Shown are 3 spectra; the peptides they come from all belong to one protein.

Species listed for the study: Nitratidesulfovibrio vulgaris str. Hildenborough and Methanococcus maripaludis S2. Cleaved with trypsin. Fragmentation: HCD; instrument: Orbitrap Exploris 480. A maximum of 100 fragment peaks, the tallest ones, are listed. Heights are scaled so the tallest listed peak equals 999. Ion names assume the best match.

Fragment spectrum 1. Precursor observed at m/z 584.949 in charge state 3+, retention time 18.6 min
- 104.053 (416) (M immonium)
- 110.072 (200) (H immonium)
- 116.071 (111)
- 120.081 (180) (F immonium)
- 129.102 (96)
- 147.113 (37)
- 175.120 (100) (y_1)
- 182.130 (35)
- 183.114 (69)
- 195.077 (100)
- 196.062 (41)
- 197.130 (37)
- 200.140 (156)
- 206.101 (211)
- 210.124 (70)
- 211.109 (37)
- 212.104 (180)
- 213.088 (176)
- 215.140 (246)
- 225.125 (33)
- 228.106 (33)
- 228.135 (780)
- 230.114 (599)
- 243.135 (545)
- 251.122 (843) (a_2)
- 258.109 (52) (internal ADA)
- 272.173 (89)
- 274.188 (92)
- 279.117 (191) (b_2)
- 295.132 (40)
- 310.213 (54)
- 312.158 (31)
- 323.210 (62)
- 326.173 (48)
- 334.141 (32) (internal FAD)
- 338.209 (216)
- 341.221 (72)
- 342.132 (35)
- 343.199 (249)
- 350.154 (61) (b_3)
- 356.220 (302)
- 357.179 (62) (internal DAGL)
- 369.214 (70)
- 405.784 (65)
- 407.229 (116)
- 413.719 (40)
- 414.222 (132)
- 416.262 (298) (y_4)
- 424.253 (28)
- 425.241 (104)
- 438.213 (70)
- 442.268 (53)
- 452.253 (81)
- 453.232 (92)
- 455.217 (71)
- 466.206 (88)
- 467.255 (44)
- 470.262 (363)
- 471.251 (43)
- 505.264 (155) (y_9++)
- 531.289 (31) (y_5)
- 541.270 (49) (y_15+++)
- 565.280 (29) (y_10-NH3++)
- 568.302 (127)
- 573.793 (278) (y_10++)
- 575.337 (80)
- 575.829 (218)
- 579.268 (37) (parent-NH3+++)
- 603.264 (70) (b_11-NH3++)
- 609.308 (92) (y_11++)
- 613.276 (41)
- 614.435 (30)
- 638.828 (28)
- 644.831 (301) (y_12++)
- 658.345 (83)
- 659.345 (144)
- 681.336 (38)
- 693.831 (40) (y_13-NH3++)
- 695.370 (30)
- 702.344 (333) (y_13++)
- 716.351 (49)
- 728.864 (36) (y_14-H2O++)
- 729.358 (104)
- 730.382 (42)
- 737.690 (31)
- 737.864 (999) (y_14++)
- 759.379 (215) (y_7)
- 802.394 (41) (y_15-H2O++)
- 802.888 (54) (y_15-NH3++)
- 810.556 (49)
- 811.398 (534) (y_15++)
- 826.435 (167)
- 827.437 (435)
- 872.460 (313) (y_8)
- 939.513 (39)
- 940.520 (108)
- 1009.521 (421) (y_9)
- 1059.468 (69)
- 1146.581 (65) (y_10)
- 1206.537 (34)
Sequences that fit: {"MFADAAHHLNNDAGLR": "firm, 99%"}
Likely co-fragmented peptide: QVIPAPDVAEK [z=2] - y_1 147.113, b_2 228.135, b_3 341.221, y_6 658.345, y_8 826.435, y_9 939.513

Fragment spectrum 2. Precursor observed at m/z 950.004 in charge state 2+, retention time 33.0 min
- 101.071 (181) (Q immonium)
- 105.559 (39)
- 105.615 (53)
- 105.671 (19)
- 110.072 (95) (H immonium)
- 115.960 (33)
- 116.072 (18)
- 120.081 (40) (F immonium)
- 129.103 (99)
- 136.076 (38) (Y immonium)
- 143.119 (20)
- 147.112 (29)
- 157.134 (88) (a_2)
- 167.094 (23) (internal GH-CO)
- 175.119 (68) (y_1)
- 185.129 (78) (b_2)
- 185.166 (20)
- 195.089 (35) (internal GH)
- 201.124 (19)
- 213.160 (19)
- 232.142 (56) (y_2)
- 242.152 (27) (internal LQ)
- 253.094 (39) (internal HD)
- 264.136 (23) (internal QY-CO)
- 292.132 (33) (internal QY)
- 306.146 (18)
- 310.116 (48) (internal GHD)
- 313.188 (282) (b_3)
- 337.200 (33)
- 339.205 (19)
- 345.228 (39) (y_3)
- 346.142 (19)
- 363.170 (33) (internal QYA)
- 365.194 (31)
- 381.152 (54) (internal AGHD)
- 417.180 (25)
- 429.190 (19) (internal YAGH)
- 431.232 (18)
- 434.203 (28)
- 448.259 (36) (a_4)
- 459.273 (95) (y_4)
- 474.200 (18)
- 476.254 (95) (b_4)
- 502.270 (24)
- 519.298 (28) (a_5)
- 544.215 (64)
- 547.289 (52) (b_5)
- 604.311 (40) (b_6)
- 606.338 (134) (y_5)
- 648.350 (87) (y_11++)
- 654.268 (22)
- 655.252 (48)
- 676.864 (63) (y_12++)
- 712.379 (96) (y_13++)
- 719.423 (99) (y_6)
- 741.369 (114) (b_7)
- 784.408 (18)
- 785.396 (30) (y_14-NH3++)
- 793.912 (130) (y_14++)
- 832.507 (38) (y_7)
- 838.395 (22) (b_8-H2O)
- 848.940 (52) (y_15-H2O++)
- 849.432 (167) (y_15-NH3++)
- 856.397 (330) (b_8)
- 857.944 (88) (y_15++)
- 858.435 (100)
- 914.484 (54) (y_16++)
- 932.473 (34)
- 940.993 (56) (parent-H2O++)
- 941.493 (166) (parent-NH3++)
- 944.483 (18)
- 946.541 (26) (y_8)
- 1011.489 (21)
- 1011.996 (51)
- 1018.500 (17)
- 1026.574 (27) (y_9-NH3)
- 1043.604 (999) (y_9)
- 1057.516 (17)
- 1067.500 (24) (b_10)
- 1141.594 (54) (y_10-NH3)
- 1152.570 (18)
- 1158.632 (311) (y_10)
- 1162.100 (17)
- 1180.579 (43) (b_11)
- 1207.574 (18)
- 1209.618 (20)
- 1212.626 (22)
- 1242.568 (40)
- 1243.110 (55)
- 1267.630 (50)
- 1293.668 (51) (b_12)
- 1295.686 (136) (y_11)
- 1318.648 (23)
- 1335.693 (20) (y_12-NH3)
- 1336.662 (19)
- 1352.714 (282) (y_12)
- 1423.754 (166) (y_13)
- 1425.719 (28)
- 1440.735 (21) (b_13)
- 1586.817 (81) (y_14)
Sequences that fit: {"ALQYAGHDPNLLFNLGR": "firm, 99%"}

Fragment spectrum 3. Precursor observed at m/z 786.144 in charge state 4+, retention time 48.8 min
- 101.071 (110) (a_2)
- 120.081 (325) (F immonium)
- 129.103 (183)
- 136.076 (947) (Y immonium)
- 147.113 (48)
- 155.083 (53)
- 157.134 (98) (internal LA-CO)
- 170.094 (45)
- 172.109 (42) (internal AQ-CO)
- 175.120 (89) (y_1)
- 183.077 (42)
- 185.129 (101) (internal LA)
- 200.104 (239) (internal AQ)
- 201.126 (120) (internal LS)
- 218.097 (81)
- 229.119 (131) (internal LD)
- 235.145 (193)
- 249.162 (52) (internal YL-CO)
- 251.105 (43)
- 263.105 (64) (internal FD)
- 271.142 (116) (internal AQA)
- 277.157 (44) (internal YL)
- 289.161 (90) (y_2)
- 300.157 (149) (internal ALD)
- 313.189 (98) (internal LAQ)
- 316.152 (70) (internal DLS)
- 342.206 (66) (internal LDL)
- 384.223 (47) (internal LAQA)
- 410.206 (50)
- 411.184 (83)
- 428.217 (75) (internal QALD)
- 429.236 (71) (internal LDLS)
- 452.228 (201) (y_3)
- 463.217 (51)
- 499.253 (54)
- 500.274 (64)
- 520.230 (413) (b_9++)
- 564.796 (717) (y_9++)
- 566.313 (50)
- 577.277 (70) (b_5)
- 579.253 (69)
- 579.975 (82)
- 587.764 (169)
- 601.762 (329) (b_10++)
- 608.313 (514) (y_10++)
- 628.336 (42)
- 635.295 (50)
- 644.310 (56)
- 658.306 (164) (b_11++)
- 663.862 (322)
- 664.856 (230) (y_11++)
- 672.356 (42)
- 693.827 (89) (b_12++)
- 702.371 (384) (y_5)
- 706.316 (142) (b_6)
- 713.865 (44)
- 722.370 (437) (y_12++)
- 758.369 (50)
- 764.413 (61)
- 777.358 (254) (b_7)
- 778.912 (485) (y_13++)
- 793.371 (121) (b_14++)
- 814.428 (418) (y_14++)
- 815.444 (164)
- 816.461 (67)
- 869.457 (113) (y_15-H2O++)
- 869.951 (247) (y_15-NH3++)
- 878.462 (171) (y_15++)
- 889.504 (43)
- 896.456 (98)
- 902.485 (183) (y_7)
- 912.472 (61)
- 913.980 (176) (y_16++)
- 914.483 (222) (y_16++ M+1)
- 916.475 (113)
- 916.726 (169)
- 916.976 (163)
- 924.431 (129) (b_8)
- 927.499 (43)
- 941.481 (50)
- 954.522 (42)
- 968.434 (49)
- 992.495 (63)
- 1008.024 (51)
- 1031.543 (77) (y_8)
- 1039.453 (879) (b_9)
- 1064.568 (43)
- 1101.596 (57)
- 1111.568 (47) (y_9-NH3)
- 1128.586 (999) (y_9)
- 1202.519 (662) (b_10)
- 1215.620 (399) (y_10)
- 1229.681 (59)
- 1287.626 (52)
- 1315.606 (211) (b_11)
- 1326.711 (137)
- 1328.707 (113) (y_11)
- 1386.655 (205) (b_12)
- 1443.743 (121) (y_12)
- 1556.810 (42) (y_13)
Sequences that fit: {"AGRYEEAFDYLAQALDLSPESIHLYNR": "firm, 99%"}

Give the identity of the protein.
TPR domain protein (DVU_3112, Q726J5, Nitratidesulfovibrio vulgaris).

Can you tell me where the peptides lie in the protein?
MFADAAHHLNNDAGLR (54-69), AGRYEEAFDYLAQALDLSPESIHLYNR (163-189), ALQYAGHDPNLLFNLGR (210-226).

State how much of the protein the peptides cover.
Covered: 60 of 267 residues = 22%.